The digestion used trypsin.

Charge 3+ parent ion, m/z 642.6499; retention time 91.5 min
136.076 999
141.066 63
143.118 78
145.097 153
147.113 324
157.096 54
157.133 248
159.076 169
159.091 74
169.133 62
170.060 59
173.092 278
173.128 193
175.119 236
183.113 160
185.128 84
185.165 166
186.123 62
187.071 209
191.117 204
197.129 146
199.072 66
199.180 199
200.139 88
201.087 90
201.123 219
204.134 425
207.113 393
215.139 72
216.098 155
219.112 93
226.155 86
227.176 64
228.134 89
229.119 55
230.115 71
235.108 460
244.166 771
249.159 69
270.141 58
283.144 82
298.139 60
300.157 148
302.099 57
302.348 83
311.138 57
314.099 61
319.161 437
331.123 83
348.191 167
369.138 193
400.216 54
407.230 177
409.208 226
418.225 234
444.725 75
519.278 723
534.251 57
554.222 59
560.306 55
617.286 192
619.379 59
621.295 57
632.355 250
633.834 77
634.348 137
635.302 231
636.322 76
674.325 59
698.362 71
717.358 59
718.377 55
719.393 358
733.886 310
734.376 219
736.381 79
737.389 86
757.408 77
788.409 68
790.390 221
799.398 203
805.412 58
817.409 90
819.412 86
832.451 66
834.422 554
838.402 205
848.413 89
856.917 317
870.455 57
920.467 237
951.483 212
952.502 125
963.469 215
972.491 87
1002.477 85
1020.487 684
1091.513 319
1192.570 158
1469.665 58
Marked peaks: 147.113 [y(1)], 204.134 [y(2)], 319.161 [y(3)], 418.225 [y(4)], 519.278 [y(5)], 632.355 [y(6)], 719.393 [y(7)], 834.422 [y(8)], 1020.487 [y(10)], 1091.513 [y(11)], 1192.570 [y(12)], 235.108 [b(2)], 348.191 [b(3)], 534.251 [b(5)], 635.302 [b(6)], 734.376 [b(7)], 963.469 [b(10)], 186.123 [y(2)-H2O], 400.216 [y(4)-H2O], 1002.477 [y(10)-H2O], 617.286 [b(6)-H2O], 817.409 [b(8)-H2O], 207.113 [a(2)], 145.097 [internal-TA-CO], 157.133 [internal-AL-CO], 159.076 [internal-AD-CO], 173.092 [internal-TA], 173.128 [internal-TV-CO], 183.113 [internal-TV-H2O], 185.128 [internal-AL], 187.071 [internal-AD], 197.129 [internal-IT-H2O], 201.123 [internal-TV], 215.139 [internal-IT], 230.115 [internal-TAG], 300.157 [internal-LAD], 302.099 [internal-GED], 136.076 [immonium Y]
Best candidate: YALADTVTAGEDSITVDGK
Assignment confidence: 99%
Modified residues: none
Monoisotopic mass: 1924.9266 Da
Error: +0.7 ppm
Order taken from the database: Y1-A2, A4-D5
Likely also present: TNDMAEAFKDADIVYPK, charge 3, m/z 643.31; its peaks: 216.098 [b(2)], 244.166 [y(2)], 331.123 [b(3)], 407.230 [y(3)], 619.379 [y(5)], 920.467 [y(8)]